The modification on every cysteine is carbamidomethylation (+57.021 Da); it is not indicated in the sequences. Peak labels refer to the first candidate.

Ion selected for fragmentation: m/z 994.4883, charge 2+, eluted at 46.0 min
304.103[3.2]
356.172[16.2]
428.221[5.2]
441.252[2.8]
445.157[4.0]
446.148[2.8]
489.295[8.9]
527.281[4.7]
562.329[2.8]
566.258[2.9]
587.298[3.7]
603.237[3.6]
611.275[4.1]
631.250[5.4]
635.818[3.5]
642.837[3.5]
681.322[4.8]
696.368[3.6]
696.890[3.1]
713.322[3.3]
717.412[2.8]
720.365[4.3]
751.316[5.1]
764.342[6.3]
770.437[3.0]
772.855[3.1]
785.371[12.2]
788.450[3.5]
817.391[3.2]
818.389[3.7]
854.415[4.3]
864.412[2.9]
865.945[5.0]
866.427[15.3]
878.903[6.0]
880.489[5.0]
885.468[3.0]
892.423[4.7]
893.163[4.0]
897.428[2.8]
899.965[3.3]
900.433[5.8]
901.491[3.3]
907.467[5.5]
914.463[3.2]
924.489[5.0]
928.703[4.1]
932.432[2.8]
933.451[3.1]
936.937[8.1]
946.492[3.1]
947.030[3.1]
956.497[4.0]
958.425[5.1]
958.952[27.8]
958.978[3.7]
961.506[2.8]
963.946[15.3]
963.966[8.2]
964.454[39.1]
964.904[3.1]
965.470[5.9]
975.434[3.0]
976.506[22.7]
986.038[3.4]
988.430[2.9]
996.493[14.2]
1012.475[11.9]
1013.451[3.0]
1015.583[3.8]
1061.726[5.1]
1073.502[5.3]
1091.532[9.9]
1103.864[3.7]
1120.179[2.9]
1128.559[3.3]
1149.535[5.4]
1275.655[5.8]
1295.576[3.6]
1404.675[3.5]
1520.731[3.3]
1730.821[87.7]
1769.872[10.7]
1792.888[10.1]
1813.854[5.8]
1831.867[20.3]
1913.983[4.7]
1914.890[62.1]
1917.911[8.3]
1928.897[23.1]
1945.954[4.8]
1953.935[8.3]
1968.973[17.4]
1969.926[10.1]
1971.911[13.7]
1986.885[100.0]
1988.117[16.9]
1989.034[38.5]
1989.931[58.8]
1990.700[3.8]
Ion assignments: 356.172 = b3; 489.295 = y3; 587.298 = y4-NH3; 713.322 = b6; 717.412 = y5; 770.437 = y6-H2O; 788.450 = y6; 958.978 = y16^2; 976.506 = y8; 1012.475 = b9; 1091.532 = y9; 1275.655 = y11; 1769.872 = y15; 1813.854 = b16
ID: AFHIDEALN[+0.9840]GMAIDKWR [fairly high]
Modifications: deamidation on N9; Chemical formula: C89H134N24O26S; Theoretical neutral mass: 1986.9622 Da; Precursor mass error: -0.1 ppm; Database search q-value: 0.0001; Neutral mass: 1986.962 Da

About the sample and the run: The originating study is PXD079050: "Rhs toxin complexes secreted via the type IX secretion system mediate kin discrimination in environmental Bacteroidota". Sample: Chryseobacterium nematophagum. Sample details: material: culture supernatant (secreted proteins); time: overnight culture; extract: TCA precipitation. The digesting enzyme was trypsin. Source instrument: timsTOF HT.